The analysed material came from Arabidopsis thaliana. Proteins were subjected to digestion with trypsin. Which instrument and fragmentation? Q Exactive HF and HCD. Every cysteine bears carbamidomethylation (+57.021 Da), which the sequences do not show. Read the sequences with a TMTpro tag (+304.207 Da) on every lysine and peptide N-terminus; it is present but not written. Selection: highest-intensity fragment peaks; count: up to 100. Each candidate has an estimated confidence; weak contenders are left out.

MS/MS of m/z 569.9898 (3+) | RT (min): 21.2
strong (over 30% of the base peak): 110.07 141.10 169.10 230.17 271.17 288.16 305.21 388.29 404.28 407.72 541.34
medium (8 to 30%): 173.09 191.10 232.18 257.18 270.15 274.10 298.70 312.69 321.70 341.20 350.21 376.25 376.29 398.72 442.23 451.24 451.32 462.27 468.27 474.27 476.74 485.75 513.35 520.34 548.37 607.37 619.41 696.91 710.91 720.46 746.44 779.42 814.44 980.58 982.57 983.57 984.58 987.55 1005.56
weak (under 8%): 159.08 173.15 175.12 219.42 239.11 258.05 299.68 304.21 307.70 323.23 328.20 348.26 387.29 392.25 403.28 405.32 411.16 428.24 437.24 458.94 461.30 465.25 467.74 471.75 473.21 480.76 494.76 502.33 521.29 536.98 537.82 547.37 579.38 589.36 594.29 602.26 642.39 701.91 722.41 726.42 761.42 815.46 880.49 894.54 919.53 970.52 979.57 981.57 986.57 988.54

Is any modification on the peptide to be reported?
No modifications to list.

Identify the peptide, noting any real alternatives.
VHTGDSSKPAT
Estimated confidence: almost certain
Lower-ranked matches: none found

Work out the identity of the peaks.
191.10 = y2 +AT, 288.16 = y3 +P, 720.46 = y4 +K, 404.28 = b1 +V, 541.34 = b2 +H, 271.17 = b2^2, 642.39 = b3 +T, 321.70 = b3^2, 350.21 = b4^2 +G, 814.44 = b5 +D, 407.72 = b5^2, 451.24 = b6^2 +S, 494.76 = b7^2 +S, 710.91 = b8^2 +K, 173.09 = y2-H2O, 270.15 = y3-H2O, 312.69 = b3-H2O^2, 341.20 = b4-H2O^2, 398.72 = b5-H2O^2, 442.23 = b6-H2O^2, 485.75 = b7-H2O^2, 701.91 = b8-H2O^2, 376.29 = a1, 513.35 = a2, 141.10 = int(PA-CO), 159.08 = int(TG), 169.10 = int(PA), 239.11 = int(HT), 274.10 = int(TGD), 411.16 = int(HTGD), 502.33 = int(SK-H2O), 520.34 = int(SK), 589.36 = int(SSK-H2O), 607.37 = int(SSK), 110.07 = imm(H), 305.21 = whole tag

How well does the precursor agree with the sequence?
A theoretical m/z of 569.9889 puts the error at +1.6 ppm.